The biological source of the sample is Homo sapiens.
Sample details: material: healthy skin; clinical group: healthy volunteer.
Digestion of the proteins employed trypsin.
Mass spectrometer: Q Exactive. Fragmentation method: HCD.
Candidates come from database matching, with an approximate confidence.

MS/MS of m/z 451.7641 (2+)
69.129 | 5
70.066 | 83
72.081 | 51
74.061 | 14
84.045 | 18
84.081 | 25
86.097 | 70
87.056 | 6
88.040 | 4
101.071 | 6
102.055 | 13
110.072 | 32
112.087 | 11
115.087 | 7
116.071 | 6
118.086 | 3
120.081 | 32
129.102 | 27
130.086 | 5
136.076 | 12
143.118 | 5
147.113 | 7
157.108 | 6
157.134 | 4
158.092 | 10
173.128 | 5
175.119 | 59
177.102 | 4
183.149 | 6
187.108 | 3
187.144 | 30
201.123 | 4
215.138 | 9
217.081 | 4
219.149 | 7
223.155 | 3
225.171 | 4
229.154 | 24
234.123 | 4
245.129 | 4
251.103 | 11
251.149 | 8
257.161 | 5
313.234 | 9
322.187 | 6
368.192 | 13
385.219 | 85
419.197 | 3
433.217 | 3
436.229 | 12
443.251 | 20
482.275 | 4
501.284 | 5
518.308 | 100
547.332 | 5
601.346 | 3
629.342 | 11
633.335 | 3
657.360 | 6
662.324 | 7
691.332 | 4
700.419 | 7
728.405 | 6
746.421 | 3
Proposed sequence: RIDPFVR (99%)
Modified residues: none
Elemental formula: C41H67N13O10
Precursor error: +0.3 ppm
Matched intensity: 62%
Bond coverage: 6 of 6
Species: Homo sapiens
Neutral mass: 901.514 Da
Stretches of unproven order: none
Ion assignments: {"imm P": 70.066, "imm V": 72.081, "imm L/I": 86.097, "imm D": 88.040, "imm R-NH3": 112.087, "imm F": 120.081, "y1-H2O+": 157.108, "y1-NH3+": 158.092, "y1+": 175.119, "PF internal": 245.129, "y4-NH3++": 251.149, "y2-NH3+": 257.161, "b3-NH3+": 368.192, "b3+": 385.219, "precursor-NH3++": 443.251, "b4+": 482.275, "y4-NH3+": 501.284, "y4+": 518.308, "a5+": 601.346, "b5+": 629.342, "y5+": 633.335, "a6+": 700.419, "b6+": 728.405, "y6+": 746.421}